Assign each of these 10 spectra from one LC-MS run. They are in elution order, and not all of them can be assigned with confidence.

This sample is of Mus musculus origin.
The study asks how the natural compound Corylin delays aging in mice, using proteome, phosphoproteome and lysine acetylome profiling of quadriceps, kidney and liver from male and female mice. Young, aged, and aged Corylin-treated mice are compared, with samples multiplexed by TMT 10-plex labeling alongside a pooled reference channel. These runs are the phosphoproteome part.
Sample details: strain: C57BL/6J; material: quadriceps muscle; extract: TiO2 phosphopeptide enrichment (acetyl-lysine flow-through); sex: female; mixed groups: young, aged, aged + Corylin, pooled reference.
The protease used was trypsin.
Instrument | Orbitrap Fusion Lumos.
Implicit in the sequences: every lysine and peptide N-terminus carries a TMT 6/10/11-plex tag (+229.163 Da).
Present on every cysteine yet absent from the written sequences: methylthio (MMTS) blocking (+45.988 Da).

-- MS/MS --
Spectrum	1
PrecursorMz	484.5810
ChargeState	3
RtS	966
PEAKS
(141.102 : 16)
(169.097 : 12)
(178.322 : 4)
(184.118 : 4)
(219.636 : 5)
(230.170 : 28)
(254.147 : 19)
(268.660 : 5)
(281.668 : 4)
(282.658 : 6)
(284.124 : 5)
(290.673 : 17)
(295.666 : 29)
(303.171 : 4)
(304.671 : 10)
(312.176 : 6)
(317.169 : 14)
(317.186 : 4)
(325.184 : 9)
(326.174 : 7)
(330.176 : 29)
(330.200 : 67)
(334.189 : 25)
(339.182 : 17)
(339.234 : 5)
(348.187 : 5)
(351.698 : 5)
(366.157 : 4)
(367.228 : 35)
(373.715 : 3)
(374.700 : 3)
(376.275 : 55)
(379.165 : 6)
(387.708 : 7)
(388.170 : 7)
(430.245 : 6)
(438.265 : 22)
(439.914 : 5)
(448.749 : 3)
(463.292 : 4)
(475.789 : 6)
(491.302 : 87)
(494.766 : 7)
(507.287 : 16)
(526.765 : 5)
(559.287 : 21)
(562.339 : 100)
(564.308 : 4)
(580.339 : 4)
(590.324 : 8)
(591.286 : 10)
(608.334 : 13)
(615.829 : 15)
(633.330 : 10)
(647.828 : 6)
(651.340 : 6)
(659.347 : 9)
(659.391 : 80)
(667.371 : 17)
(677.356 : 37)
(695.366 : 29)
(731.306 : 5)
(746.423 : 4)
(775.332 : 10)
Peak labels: y1 at 376.275, y2 at 491.302, y3 at 562.339, y4 at 659.391, y4^2+ at 330.200, y5 at 746.423, y5^2+ at 373.715, b1 at 367.228, b1^2+ at 184.118, b2 at 438.265, b2^2+ at 219.636, b3-H3PO4 at 507.287, b3-H3PO4^2+ at 254.147, b4-H3PO4 at 608.334, b4-H3PO4^2+ at 304.671, b5-H3PO4 at 695.366, b5-H2O at 775.332, b5-H3PO4^2+ at 348.187, b5-H2O^2+ at 388.170, a1 at 339.234, internal-PA-CO at 141.102, internal-PA at 169.097, internal-PAD at 284.124, intact tag at 230.170
Plausible peptides: {"HAS[Phospho]TSPADK": "98%"}
Intensity explained: 62%
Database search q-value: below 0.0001

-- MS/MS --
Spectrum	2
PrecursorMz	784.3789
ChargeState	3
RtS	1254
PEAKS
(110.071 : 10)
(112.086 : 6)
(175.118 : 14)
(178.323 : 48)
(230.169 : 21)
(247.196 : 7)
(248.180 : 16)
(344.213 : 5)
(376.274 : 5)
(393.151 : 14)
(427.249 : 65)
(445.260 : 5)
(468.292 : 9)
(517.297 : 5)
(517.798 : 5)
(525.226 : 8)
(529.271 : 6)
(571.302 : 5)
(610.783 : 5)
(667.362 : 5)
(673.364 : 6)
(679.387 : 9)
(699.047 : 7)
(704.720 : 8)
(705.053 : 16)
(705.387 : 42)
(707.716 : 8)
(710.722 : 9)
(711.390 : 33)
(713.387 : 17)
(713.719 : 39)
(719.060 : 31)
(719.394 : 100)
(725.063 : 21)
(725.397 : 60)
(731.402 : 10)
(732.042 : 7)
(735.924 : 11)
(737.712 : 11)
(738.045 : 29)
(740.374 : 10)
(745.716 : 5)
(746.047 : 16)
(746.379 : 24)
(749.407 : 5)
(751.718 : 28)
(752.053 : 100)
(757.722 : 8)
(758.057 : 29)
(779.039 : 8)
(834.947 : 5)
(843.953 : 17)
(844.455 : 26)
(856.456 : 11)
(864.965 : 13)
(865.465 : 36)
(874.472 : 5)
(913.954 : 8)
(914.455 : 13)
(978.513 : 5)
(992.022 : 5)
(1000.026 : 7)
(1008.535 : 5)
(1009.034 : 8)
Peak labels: y1 at 175.118, y4 at 468.292, y6 at 679.387, y9^2+ at 517.297, y17^2+ at 913.954, b2 at 344.213, b3 at 525.226, y17-H3PO4^2+ at 864.965, b3-H3PO4 at 427.249, b11-H3PO4^2+ at 610.783, precursor-H3PO4^3+ at 751.718, immonium R-NH3 at 112.086, intact tag at 230.169, y9^2+ isotope at 517.798, y17^2+ isotope at 914.455
Plausible peptides: {"GGT[Phospho]PAGSTRGS[Phospho]PTRPNPPVR": "75%", "GGT[Phospho]PAGS[Phospho]TRGSPTRPNPPVR": "10%", "GGT[Phospho]PAGST[Phospho]RGSPTRPNPPVR": "5%"}
Same sequence; the site is what is uncertain.

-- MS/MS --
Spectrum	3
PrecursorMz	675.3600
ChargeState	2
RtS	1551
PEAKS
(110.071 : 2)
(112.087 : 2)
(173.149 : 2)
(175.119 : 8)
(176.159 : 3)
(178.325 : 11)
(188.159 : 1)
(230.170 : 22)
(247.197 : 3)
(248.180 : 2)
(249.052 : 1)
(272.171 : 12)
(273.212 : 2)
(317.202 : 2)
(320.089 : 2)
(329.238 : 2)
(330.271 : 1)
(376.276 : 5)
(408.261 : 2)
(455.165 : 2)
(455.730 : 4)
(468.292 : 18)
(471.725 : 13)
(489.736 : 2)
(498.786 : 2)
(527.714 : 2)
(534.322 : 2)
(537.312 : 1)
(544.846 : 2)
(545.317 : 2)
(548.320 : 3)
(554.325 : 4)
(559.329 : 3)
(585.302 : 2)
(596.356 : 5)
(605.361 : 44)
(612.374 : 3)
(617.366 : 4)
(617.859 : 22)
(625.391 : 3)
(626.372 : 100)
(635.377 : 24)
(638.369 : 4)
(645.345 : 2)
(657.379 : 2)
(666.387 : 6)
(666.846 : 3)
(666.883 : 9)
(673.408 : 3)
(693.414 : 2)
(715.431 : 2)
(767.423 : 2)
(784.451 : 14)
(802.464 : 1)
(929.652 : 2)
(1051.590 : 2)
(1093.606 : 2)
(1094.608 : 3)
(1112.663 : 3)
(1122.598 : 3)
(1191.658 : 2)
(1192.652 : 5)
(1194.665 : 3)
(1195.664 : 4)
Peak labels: y1 at 175.119, y4 at 468.292, b1 at 317.202, b3 at 559.329, b4 at 715.431, y5-H3PO4 at 537.312, y6-H3PO4 at 693.414, b5-H3PO4 at 784.451, precursor-H3PO4^2+ at 626.372, precursor-NH3^2+ at 666.846, immonium R-NH3 at 112.087, intact tag at 230.170
Plausible peptides: {"SLERS[Phospho]PPVR": "98%"}
Intensity explained: 41%
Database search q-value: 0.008

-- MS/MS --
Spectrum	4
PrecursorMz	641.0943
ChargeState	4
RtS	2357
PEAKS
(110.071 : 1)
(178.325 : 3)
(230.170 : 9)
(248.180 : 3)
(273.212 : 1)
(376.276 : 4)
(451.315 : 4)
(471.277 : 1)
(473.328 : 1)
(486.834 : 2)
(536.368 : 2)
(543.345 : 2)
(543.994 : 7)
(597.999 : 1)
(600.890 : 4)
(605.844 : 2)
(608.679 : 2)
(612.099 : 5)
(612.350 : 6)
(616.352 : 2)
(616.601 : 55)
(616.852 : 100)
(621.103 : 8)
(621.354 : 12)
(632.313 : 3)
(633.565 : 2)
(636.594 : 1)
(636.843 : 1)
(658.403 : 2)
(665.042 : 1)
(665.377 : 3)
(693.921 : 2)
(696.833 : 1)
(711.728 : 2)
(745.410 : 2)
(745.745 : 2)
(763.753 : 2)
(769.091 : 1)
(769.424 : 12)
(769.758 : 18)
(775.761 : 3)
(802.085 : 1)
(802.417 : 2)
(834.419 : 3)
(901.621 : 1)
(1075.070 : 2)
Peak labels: y1 at 376.276, y4 at 901.621, y4^2+ at 451.315, y5^2+ at 486.834, y6^2+ at 536.368, y7^2+ at 600.890, y8^2+ at 658.403, y9^2+ at 693.921, y11^3+ at 543.994, y14^3+ at 665.042, b3-H3PO4 at 471.277, b6-H3PO4 at 834.419, b10-H3PO4^2+ at 632.313, b11-H3PO4^2+ at 696.833, precursor-H3PO4^4+ at 616.601, precursor-H2O^4+ at 636.594, precursor-NH3^4+ at 636.843, intact tag at 230.170, precursor-H3PO4^4+ isotope at 616.852
Plausible peptides: {"TAS[Phospho]FSESRADEVAPAKK": "45%", "TASFS[Phospho]ESRADEVAPAKK": "25%", "T[Phospho]ASFSESRADEVAPAKK": "15%", "TASFSES[Phospho]RADEVAPAKK": "10%"}
Same sequence; the site is what is uncertain.

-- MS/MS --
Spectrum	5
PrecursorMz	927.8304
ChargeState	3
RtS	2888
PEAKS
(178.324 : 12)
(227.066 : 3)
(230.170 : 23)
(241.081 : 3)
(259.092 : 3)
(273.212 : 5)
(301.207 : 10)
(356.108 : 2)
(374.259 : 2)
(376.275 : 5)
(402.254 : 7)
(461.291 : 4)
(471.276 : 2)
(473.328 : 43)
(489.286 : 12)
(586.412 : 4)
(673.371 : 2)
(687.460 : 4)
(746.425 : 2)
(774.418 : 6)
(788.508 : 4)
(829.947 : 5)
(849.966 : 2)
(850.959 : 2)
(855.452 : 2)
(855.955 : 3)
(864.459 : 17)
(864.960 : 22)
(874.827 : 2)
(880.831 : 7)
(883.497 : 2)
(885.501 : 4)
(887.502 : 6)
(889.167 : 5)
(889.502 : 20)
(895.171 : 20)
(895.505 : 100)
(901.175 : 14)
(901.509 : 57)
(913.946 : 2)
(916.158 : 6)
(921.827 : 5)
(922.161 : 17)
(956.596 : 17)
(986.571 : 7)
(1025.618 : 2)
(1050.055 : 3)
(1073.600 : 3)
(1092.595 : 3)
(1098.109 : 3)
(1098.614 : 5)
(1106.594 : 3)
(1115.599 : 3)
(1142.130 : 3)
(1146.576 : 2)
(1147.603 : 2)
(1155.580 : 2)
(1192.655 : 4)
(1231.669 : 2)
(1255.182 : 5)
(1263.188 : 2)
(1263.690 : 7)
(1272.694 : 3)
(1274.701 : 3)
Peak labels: y1 at 376.275, y2 at 473.328, y3 at 586.412, y4 at 687.460, y5 at 788.508, y7 at 956.596, b1 at 301.207, b2 at 402.254, b3 at 489.286, b5 at 673.371, b6 at 774.418, b7 at 887.502, b8 at 986.571, b9 at 1073.600, b11 at 1231.669, b15^2+ at 829.947, y8-H3PO4 at 1025.618, y20-H3PO4^2+ at 1098.109, b3-H2O at 471.276, b16-H3PO4^2+ at 864.459, b21-NH3^2+ at 1146.576, a1 at 273.212, a2 at 374.259, a3 at 461.291, a6 at 746.425, precursor-H3PO4^3+ at 895.171, precursor-H2O^3+ at 921.827, precursor-NH3^3+ at 922.161, intact tag at 230.170, b16-H3PO4^2+ isotope at 864.960, y20-H3PO4^2+ isotope at 1098.614
Plausible peptides: {"ATSPSTLVSTGPSSRS[Phospho]PATTLPK": "98%"}
Intensity explained: 48%
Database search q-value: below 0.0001

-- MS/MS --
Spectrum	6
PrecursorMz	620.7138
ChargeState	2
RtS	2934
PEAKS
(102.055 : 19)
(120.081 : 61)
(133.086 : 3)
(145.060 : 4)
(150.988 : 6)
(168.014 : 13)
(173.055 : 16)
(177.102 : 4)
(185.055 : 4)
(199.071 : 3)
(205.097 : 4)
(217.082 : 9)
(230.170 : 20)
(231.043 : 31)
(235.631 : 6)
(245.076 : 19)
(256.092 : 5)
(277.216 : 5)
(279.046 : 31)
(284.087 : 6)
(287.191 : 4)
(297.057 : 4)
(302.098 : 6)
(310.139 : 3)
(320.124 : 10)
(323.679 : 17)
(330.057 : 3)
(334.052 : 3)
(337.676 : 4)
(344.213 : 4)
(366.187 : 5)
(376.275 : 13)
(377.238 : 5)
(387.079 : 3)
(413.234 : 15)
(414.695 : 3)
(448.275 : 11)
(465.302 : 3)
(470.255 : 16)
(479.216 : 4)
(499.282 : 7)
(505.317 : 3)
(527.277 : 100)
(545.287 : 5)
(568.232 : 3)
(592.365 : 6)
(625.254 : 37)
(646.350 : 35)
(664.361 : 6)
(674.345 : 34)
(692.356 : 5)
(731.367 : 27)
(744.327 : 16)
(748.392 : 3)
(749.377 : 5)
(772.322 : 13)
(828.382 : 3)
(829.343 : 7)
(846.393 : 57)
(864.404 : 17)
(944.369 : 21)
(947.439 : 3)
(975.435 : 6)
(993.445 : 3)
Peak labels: y1 at 168.014, y2 at 297.057, b1 at 287.191, b2 at 344.213, b4 at 568.232, b5 at 625.254, b6 at 772.322, b7 at 829.343, b8 at 944.369, y2-H2O at 279.046, b3-H3PO4 at 413.234, b4-H3PO4 at 470.255, b5-H3PO4 at 527.277, b6-H3PO4 at 674.345, b7-H3PO4 at 731.367, b8-H3PO4 at 846.393, b9-H3PO4 at 975.435, a6 at 744.327, internal-GD-CO at 145.060, internal-GD at 173.055, internal-GF-CO at 177.102, internal-GF at 205.097, internal-DE-CO at 217.082, internal-DE at 245.076, internal-GDE-H2O at 284.087, internal-GDE at 302.098, internal-FGD at 320.124, immonium E at 102.055, immonium F at 120.081, intact tag at 230.170
Plausible peptides: {"GGS[Phospho]GGFGDEC": "99%"}
Intensity explained: 71%
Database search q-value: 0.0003

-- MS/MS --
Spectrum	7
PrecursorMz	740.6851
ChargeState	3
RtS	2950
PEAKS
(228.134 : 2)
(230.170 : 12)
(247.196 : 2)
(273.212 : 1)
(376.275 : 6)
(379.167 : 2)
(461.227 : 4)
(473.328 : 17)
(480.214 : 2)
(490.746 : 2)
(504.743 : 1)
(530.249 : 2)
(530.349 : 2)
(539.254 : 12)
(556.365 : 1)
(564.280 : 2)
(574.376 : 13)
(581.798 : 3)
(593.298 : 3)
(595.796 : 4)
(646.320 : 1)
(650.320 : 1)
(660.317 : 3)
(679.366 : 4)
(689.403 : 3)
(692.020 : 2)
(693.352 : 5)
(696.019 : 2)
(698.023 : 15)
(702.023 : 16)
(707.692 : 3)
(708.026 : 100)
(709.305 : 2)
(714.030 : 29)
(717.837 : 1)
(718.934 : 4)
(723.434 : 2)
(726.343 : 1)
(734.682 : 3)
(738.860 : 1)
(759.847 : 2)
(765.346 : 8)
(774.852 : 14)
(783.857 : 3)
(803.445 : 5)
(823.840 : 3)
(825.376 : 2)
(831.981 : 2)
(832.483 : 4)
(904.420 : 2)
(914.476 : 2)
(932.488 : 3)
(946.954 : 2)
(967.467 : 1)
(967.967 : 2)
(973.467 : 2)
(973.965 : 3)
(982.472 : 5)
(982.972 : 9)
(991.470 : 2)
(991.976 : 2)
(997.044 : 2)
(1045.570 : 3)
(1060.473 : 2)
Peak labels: y1 at 376.275, y2 at 473.328, y3 at 574.376, y4 at 689.403, y5 at 803.445, y6 at 932.488, y7 at 1045.570, b1 at 379.167, b2 at 480.214, b3 at 593.298, b4 at 650.320, b5 at 765.346, b6^2+ at 461.227, b7^2+ at 504.743, b10^2+ at 709.305, b12^2+ at 823.840, y3-H2O at 556.365, y6-H2O at 914.476, y10-H3PO4^2+ at 679.366, b6-NH3 at 904.420, b8-H3PO4^2+ at 539.254, b9-H3PO4^2+ at 595.796, b10-H3PO4^2+ at 660.317, b12-H3PO4^2+ at 774.852, b13-H3PO4^2+ at 825.376, precursor-H3PO4^3+ at 708.026, precursor-H2O^3+ at 734.682, intact tag at 230.170
Plausible peptides: {"CTLGDRSS[Phospho]LENDTPK": "90%", "CTLGDRS[Phospho]SLENDTPK": "10%"}
Same sequence; the site is what is uncertain.
Intensity explained: 62%
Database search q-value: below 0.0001

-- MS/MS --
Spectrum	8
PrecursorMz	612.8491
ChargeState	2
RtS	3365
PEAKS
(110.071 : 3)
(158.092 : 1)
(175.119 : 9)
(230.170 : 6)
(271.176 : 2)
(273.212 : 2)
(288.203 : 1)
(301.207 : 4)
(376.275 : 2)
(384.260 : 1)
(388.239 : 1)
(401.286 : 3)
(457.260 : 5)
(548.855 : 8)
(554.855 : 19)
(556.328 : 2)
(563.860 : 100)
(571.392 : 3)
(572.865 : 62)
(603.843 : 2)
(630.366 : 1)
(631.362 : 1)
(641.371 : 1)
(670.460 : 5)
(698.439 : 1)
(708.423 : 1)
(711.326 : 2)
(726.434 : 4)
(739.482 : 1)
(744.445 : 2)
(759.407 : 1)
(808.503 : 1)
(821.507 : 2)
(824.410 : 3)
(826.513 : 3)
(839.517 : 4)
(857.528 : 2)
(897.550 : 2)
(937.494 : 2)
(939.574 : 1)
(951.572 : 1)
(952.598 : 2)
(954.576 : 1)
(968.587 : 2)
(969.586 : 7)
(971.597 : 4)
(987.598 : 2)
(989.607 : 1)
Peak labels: y1 at 175.119, y2 at 288.203, y3 at 401.286, y5 at 571.392, y6 at 670.460, b1 at 301.207, b2 at 388.239, b5 at 711.326, b6 at 824.410, b7 at 937.494, y1-NH3 at 158.092, y2-NH3 at 271.176, y3-NH3 at 384.260, y7-H3PO4 at 739.482, y8-H3PO4 at 826.513, b3-H3PO4 at 457.260, b4-H3PO4 at 556.328, b6-H3PO4 at 726.434, b7-H3PO4 at 839.517, b8-H3PO4 at 952.598, a1 at 273.212, precursor-H3PO4^2+ at 563.860, precursor-H2O^2+ at 603.843, intact tag at 230.170
Plausible peptides: {"ASS[Phospho]VGILLR": "98%"}
Intensity explained: 57%
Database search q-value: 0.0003

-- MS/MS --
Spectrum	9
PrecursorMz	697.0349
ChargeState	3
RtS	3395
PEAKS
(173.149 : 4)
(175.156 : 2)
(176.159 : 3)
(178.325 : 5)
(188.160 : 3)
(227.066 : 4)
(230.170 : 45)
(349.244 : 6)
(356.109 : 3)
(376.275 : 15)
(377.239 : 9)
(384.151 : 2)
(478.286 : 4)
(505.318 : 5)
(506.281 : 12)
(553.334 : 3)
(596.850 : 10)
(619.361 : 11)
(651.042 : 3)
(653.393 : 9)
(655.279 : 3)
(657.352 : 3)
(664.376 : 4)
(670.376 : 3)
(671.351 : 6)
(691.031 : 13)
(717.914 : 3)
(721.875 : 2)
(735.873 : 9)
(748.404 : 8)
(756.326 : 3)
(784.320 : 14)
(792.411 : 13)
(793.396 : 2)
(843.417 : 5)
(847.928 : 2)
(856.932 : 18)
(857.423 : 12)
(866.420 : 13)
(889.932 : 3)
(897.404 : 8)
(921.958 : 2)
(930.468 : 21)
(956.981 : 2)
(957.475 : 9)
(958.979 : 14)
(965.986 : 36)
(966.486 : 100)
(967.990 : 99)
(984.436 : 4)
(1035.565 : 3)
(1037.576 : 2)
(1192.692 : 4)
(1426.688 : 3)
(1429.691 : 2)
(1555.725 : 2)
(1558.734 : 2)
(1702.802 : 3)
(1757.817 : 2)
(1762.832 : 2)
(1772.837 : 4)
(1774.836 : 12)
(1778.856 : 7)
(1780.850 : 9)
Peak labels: y1 at 376.275, y2 at 505.318, y3 at 619.361, y4 at 748.404, y5^2+ at 553.334, y6 at 1192.692, y6^2+ at 596.850, y7^2+ at 653.393, y8^2+ at 717.914, y9^2+ at 792.411, y10^2+ at 856.932, b1 at 377.239, b2 at 506.281, b3 at 655.279, b4 at 784.320, b5 at 897.404, b6 at 984.436, b7^2+ at 671.351, b8^2+ at 735.873, b10^2+ at 857.423, y10-H2O^2+ at 847.928, a1 at 349.244, a2 at 478.286, a4 at 756.326, precursor-H2O^3+ at 691.031, intact tag at 230.170
Plausible peptides: {"FECEISKENEK": "99%"}
Intensity explained: 38%
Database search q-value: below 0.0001

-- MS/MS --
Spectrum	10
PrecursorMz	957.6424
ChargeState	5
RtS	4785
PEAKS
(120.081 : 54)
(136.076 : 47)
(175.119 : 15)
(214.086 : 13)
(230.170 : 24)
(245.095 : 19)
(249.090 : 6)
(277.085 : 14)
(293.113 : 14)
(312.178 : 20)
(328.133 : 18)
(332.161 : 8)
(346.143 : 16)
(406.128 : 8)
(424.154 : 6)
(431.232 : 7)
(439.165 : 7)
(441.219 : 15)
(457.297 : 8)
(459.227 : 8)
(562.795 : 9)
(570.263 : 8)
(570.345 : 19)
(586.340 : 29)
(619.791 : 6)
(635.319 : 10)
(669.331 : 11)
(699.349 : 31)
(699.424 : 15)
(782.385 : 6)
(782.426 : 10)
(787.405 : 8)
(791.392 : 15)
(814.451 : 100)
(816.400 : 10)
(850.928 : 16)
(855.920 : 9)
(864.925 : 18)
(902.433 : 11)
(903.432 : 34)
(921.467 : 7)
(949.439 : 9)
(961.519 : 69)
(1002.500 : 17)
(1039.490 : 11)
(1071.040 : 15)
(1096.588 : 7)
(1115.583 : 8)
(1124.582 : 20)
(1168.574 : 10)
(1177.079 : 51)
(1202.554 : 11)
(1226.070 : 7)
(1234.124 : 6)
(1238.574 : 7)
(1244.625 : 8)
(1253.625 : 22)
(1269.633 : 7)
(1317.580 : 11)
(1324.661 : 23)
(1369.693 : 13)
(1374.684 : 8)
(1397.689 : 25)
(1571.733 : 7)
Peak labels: y1 at 175.119, y2 at 312.178, y3 at 441.219, y4 at 570.263, y5 at 669.331, y6 at 816.400, y7 at 903.432, y8 at 1002.500, y9 at 1115.583, y10 at 1244.625, b2 at 457.297, b3 at 586.340, b4 at 699.424, b5 at 814.451, b6 at 961.519, b7 at 1124.582, b8 at 1253.625, b9 at 1324.661, y13-H3PO4 at 1571.733, a7 at 1096.588, internal-PM[Oxidation] at 245.095, internal-M[Oxidation]T at 249.090, internal-M[Oxidation]E at 277.085, internal-YE at 293.113, internal-PM[Oxidation]T-H2O at 328.133, internal-PM[Oxidation]T at 346.143, internal-M[Oxidation]EE at 406.128, internal-FM[Oxidation]E at 424.154, internal-PM[Oxidation]TI at 459.227, internal-PDK at 570.345, immonium F at 120.081, immonium Y at 136.076, intact tag at 230.170
Plausible peptides: {"LNEIDFYEAFM[Oxidation]EEPM[Oxidation]TIPDKPNS[Phospho]EEEIVSFVEEHR": "85%", "LNEIDFYEAFM[Oxidation]EEPM[Oxidation]T[Phospho]IPDKPNSEEEIVSFVEEHR": "10%"}
Same sequence; the site is what is uncertain.
Intensity explained: 65%